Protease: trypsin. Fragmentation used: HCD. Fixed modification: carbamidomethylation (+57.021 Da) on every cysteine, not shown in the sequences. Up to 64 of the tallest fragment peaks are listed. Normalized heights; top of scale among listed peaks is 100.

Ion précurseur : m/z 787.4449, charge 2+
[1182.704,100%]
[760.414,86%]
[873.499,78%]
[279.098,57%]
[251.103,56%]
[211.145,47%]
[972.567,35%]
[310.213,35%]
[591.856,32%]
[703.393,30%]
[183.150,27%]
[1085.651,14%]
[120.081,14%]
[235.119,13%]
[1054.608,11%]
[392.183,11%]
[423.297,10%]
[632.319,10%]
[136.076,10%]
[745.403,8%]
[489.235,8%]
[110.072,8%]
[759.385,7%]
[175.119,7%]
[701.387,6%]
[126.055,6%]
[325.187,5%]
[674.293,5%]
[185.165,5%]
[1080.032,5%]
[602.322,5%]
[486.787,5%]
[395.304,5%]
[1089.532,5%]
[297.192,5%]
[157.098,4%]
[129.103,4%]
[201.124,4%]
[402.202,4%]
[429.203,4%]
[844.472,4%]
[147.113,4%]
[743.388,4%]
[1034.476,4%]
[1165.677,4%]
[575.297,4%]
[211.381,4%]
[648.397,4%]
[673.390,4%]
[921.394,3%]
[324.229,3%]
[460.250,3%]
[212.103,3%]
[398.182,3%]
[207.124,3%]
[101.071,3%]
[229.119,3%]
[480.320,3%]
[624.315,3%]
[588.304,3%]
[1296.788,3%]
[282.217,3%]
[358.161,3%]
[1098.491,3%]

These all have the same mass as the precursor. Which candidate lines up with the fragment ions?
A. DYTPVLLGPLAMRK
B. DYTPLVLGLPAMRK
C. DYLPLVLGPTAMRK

DYLPLVLGPTAMRK, candidate C. For the b and y ions, the match counts are 3 for A, 3 for B and 15 for C.

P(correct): 0.99
What each peak is:
129.103	y1-H2O
136.076	imm. Y
147.113	y1
183.150	int LP-CO
211.145	int LP
251.103	a2
279.098	b2
310.213	int PLV
324.229	int LPL
392.183	b3
423.297	int LPLV
480.320	int PLVLG
486.787	y9++
489.235	b4
591.856	y11++
602.322	b5
648.397	y12++
673.390	a6
701.387	b6
703.393	y6
743.388	y7-NH3
760.414	y7
873.499	y8
972.567	y9
1085.651	y10
1165.677	y11-NH3
1182.704	y11